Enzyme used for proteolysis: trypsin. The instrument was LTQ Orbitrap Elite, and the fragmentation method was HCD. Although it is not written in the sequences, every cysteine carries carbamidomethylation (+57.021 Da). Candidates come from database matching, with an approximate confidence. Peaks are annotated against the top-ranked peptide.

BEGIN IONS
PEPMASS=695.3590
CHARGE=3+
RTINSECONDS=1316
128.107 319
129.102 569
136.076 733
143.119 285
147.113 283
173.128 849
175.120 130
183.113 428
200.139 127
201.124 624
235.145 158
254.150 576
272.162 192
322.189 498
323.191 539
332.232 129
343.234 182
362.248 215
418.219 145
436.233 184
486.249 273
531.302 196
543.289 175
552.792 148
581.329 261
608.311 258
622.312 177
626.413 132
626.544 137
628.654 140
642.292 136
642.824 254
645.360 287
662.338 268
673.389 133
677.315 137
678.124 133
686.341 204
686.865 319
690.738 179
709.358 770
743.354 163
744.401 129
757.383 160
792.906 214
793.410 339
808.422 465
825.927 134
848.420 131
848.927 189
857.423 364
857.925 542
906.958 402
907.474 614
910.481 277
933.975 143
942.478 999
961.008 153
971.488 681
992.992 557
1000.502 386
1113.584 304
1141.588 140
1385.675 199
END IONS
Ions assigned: y1+ +K = 147.113; y3+ +GK = 332.232; y5+ +M[Oxidation]E = 608.311; y6+ +T = 709.358; y7+ +V = 808.422; y8+ +Y = 971.488; y8++ = 486.249; y10+ +GI = 1141.588; y12+ +ED = 1385.675; y13++ +K = 757.383; y14++ +A = 792.906; y15++ +E = 857.423; y16++ +V = 906.958; y17++ +A = 942.478; y17+++ = 628.654; y18++ +T = 992.992; y18+++ = 662.338; b2+ +VT = 201.124; b3+ +A = 272.162; b10+ = 1000.502; b11+ +I = 1113.584; y1-H2O+ = 129.102; y6-CH4SO+ = 645.360; y15-H2O++ = 848.420; y17-CH4SO++ = 910.481; y17-NH3++ = 933.975; y18-CH4SO++ = 961.008; b2-H2O+ = 183.113; b3-H2O+ = 254.150; a2+ = 173.128; AK internal = 200.139; imm(Y) = 136.076; y14++ M+1 = 793.410; y15-H2O++ M+1 = 848.927; y15++ M+1 = 857.925
Proposed peptide: VTAVEAKEDGIYVTM[Oxidation]EGKK (prob. 99%)
Modified residues: oxidation on M15; Monoisotopic mass: 2083.0507 Da; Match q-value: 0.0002; Measured neutral mass: 2083.055 Da